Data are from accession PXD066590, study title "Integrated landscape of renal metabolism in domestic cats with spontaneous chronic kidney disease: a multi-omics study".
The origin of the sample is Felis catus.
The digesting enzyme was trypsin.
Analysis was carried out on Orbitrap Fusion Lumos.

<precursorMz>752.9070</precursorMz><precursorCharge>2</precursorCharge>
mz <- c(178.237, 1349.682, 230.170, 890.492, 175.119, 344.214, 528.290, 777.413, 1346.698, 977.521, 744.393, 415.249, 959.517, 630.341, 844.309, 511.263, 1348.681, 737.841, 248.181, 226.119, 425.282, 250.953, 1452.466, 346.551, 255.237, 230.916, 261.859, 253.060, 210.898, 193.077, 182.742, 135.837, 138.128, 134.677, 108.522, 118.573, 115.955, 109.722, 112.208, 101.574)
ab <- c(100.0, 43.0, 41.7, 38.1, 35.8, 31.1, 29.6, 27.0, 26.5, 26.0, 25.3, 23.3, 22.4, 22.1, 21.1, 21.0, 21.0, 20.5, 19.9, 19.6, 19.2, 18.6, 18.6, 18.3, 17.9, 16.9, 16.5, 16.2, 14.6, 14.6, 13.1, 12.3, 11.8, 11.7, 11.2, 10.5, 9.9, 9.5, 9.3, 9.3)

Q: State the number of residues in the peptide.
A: 11 residues long.

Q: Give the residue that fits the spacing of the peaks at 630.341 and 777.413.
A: The distance between the peaks is 147.072, which fits the residue mass of phenylalanine (F), 147.068.

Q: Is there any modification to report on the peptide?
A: Yes. Modification(s): a TMT 6/10/11-plex tag on the N-terminus.

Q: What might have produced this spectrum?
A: [+229.1629]-NANTFISPQQR [0.99]

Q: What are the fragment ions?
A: [(175.119, "y(1)"), (230.170, "cleaved tag"), (344.214, "b(1)"), (415.249, "b(2)"), (511.263, "y(4)-NH3"), (528.290, "y(4)"), (630.341, "b(4)"), (744.393, "precursor-NH3++"), (777.413, "b(5)"), (890.492, "b(6)"), (959.517, "b(7)-H2O"), (977.521, "b(7)")]

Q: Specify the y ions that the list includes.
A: y1 and y4.